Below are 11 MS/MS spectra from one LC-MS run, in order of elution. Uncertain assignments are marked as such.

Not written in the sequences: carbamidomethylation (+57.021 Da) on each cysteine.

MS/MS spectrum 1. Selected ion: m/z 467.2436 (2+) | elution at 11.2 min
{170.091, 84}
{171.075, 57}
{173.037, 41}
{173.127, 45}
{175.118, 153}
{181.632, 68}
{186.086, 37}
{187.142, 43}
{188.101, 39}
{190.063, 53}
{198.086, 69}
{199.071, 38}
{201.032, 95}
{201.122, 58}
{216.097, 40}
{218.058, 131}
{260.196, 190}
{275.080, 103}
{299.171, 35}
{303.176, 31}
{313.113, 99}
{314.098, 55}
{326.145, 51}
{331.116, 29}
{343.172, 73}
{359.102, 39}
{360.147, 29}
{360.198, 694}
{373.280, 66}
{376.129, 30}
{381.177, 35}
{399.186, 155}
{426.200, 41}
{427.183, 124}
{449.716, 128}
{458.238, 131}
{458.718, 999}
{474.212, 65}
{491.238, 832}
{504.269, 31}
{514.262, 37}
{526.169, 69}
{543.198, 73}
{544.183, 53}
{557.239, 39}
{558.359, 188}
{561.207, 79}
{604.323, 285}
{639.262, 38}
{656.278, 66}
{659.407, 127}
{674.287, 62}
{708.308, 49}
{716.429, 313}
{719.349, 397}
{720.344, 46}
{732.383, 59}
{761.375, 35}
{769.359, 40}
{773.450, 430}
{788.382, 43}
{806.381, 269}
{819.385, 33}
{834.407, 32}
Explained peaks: a2 (190.063), internal GGT-H2O (198.086), internal GGT (216.097), b2 (218.058), y2 (260.196), b3 (275.080), internal GQI (299.171), y3 (373.280), b4 (376.129), p-H2O²⁺ (458.238), b6-H2O (543.198), b6-NH3 (544.183), y5 (558.359), b6 (561.207), b7-H2O (656.278), y6 (659.407), b7 (674.287), y7 (716.429), b8-H2O (769.359), y8 (773.450)
Possible identities:
1. CGGTGQIIK 99%

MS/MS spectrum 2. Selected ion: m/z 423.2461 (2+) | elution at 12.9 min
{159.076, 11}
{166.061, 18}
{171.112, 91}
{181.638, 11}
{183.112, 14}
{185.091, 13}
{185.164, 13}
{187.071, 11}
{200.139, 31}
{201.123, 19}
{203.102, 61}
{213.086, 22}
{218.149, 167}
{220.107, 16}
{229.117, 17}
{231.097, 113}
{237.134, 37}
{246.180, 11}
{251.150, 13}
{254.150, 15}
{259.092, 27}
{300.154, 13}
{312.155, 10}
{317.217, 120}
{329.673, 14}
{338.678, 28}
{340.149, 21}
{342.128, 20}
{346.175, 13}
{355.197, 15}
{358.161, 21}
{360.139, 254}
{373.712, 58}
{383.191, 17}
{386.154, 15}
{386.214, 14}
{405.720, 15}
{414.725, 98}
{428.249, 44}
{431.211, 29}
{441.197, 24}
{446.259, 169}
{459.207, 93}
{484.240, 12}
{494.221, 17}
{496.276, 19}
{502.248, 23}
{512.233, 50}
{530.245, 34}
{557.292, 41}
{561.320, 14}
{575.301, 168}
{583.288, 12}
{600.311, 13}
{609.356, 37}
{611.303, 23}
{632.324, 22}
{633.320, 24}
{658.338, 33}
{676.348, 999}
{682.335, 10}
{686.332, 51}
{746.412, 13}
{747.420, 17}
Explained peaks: b2 (237.134), y2 (246.180), y6²⁺ (373.712), y4 (496.276), b5 (600.311), y5 (609.356), y6 (746.412)
Possible identities:
1. VHLSYVK 90%

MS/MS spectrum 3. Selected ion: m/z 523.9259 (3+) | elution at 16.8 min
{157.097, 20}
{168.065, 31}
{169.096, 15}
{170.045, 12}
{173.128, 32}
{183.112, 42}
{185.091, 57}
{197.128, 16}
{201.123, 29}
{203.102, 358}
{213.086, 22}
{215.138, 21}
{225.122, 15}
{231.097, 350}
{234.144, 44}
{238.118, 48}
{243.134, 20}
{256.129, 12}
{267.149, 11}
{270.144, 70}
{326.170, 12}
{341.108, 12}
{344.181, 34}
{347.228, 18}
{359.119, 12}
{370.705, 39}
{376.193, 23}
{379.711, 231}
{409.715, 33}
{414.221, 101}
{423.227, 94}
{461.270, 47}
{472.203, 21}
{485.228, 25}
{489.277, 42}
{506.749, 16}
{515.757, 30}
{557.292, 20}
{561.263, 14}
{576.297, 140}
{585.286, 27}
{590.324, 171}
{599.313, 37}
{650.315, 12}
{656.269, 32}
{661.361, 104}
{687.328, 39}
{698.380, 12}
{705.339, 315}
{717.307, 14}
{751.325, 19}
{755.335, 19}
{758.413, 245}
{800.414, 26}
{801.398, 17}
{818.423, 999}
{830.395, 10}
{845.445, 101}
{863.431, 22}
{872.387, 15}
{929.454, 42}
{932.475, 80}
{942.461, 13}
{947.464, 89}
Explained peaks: y2-NH3 (267.149), y5 (599.313), y6 (698.380), b7 (872.387)
Possible identities:
1. YDHTINQVDSLHK 60%
2. something unlisted 40%
Another precursor seems to contribute: LSSPATLNSR (2+), giving b2 (201.123), y3 (376.193), y4 (489.277), b6 (557.292), y5 (590.324), y6 (661.361), y7 (758.413), y8 (845.445), y9 (932.475)

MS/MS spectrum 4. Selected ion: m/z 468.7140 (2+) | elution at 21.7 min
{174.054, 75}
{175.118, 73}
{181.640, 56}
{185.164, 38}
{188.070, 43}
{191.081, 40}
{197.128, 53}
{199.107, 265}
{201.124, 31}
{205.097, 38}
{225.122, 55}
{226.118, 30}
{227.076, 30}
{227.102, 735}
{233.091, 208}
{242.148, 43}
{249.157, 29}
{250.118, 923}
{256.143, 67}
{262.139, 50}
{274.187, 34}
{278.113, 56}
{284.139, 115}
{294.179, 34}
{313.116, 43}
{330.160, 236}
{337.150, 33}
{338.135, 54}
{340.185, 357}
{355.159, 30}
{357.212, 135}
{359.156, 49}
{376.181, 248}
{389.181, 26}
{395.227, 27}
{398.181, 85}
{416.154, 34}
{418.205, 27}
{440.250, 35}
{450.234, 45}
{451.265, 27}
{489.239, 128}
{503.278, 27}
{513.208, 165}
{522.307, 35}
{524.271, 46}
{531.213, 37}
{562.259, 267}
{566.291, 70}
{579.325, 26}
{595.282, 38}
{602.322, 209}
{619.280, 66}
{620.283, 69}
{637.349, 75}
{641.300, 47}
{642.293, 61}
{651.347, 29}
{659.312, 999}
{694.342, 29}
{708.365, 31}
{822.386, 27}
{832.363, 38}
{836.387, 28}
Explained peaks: a2 (250.118), internal PW-CO (256.143), y2 (262.139), b2 (278.113), internal PW (284.139), y5²⁺ (330.160), y3-NH3 (359.156), y3 (376.181), internal PWN (398.181), internal WND (416.154), internal PWND (513.208), y4 (562.259), y5-H2O (641.300), y5 (659.312)
Possible identities:
1. NYPWNDK 99%

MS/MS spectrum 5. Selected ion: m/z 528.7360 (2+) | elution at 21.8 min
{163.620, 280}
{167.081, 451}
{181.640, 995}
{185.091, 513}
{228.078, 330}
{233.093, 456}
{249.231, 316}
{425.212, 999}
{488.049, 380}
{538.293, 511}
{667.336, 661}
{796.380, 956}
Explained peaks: a2 (233.093), y3 (425.212), y4 (538.293), y5 (667.336), y6 (796.380)
Possible identities:
1. EMEEISYR 99%

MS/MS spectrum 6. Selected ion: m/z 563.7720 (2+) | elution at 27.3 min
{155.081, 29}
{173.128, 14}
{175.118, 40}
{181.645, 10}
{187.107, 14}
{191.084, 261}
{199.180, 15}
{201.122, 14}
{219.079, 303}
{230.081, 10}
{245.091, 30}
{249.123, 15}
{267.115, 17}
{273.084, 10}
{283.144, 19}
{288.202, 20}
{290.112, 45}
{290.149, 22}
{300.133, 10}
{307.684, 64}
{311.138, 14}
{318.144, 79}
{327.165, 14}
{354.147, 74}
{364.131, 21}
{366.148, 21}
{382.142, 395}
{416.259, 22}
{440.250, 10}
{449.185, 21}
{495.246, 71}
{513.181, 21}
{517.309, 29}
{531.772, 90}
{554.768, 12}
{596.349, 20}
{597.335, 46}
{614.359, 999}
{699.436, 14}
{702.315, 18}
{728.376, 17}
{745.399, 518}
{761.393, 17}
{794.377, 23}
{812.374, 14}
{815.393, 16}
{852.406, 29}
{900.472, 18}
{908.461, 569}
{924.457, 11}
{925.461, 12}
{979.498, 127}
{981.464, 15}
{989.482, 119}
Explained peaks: b2-CH4SO (155.081), y1 (175.118), a2 (191.084), b2 (219.079), y2 (288.202), y5²⁺ (307.684), b3-CH4SO (318.144), internal PTQ (327.165), a3 (354.147), b3-H2O (364.131), internal AYM (366.148), b3 (382.142), y3 (416.259), internal PTQL (440.250), b4-CH4SO (449.185), b4 (513.181), y4 (517.309), p-CH4SO²⁺ (531.772), p-H2O²⁺ (554.768), y5-H2O (596.349), y5-NH3 (597.335), y5 (614.359), y6-NH3 (728.376), y6 (745.399), y7 (908.461), y8 (979.498)
Possible identities:
1. M[+15.9949]AYMPTQLR 99%

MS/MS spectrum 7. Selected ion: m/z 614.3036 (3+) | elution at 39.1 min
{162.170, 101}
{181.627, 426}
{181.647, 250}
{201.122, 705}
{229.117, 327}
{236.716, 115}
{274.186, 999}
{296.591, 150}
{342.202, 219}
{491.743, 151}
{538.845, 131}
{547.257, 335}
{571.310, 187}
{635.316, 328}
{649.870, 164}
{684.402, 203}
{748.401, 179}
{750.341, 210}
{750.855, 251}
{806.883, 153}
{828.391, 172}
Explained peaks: a2 (201.122), b2 (229.117), y2 (274.186), b3 (342.202), b9²⁺ (547.257), y5 (635.316), y6-CH4SO (684.402), y6 (748.401), b7 (828.391)
Possible identities:
1. DLLAHYDHQIVM[+15.9949]DVR 90%

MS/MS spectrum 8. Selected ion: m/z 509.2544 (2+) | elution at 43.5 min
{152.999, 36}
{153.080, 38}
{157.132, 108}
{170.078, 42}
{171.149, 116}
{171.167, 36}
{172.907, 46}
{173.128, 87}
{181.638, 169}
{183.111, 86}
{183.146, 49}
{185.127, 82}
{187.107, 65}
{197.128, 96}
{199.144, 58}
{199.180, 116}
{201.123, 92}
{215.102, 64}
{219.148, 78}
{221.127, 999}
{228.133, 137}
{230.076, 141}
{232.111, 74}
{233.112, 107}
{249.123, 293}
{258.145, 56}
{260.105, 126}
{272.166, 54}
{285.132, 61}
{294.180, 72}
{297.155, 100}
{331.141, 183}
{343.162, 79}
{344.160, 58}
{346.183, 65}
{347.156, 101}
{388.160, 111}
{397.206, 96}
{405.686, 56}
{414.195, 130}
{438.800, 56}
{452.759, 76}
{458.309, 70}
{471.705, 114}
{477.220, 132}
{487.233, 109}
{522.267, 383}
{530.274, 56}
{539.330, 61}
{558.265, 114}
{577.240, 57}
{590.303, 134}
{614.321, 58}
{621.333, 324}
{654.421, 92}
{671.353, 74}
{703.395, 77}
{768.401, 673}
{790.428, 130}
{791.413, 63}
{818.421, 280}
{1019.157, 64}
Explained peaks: y2-H2O (215.102), b3 (228.133), y2 (233.112), y3 (347.156), b4 (388.160), b5 (487.233), a6 (530.274), b6 (558.265), b7 (671.353)
Possible identities:
1. GAVCVALNDV 90%

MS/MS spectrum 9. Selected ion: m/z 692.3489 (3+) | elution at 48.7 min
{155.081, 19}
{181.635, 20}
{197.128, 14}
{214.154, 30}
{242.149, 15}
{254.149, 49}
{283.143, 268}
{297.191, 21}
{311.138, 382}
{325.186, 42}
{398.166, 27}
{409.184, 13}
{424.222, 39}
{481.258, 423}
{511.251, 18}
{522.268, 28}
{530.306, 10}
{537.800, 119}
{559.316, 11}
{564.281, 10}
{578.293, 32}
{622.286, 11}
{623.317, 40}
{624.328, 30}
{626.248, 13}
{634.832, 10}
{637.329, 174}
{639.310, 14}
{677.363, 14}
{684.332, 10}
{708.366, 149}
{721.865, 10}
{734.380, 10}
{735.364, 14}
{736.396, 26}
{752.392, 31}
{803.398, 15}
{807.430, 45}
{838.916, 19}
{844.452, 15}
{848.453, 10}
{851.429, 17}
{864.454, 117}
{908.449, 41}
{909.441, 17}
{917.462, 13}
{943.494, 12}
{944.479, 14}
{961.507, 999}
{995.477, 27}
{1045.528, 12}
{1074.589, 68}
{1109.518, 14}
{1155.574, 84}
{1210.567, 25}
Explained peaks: a2 (214.154), b2 (242.149), y3 (409.184), y4 (522.268), y5-CH4SO (559.316), b6-NH3 (622.286), y5 (623.317), b6 (639.310), b7-H2O (734.380), b7-NH3 (735.364), y6 (736.396), b7 (752.392), y8-CH4SO (844.452), b8-NH3 (848.453), y7 (851.429), y8 (908.449), y17²⁺ (917.462), y9 (995.477), y10-CH4SO (1045.528), y10 (1109.518), y11 (1210.567)
Possible identities:
1. QLPANDLITNSGDLTIM[+15.9949]SR 90%

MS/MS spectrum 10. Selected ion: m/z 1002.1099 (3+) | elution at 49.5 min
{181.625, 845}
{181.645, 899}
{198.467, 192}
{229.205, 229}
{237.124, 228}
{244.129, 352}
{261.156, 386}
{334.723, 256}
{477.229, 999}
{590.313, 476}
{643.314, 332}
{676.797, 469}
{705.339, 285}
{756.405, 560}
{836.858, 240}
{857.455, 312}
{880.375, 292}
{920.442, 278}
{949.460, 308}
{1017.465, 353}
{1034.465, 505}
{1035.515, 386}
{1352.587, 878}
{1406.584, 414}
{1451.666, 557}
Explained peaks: a2 (237.124), y2-NH3 (244.129), y2 (261.156), y4 (477.229), y5 (590.313), b5 (643.314), b11²⁺ (676.797), y6 (705.339), b6 (756.405), b7 (857.455), y8 (920.442), b8 (1017.465), y9 (1034.465), b11 (1352.587), y12 (1406.584), b12 (1451.666)
Possible identities:
1. TYQLHITCYGDVFDQENNTDLSENK 99%

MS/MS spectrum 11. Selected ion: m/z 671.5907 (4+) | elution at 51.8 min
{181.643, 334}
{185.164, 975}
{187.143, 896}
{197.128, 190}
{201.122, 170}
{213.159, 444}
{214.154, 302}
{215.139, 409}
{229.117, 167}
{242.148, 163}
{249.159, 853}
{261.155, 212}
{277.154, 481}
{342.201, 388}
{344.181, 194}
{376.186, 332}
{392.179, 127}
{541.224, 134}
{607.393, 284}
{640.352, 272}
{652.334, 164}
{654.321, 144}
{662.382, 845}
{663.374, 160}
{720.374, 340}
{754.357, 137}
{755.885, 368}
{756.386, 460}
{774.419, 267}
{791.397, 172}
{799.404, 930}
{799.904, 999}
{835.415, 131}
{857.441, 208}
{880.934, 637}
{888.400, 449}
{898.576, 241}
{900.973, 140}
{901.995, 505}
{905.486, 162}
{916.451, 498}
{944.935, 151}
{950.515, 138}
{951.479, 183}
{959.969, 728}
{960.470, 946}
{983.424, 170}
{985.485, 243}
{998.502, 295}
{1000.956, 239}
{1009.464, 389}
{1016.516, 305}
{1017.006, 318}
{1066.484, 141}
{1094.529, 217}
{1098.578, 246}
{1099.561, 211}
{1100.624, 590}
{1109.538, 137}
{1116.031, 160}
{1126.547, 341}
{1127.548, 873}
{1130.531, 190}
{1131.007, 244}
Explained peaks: y3²⁺ (187.143), a2 (249.159), b2 (277.154), internal LDF (376.186), internal YLD (392.179), y5 (607.393), b5 (652.334), y12²⁺ (720.374), y13²⁺ (755.885), y13²⁺ 13C (756.386), y14²⁺ (799.404), y14²⁺ 13C (799.904), y22³⁺ (857.441), y15²⁺ (880.934), b8-H2O (905.486), y16²⁺ (916.451), y17²⁺ (959.969), y17²⁺ 13C (960.470), y18²⁺ (1016.516), y9 (1098.578)
Possible identities:
1. LYLDFLSAYSAVNQGHCHPHIIK 99%

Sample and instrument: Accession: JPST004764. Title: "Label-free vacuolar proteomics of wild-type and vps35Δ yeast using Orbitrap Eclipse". The biological material was derived from Saccharomyces cerevisiae. The sample was digested using trypsin. Fragment spectra were generated by HCD and measured on Orbitrap Eclipse.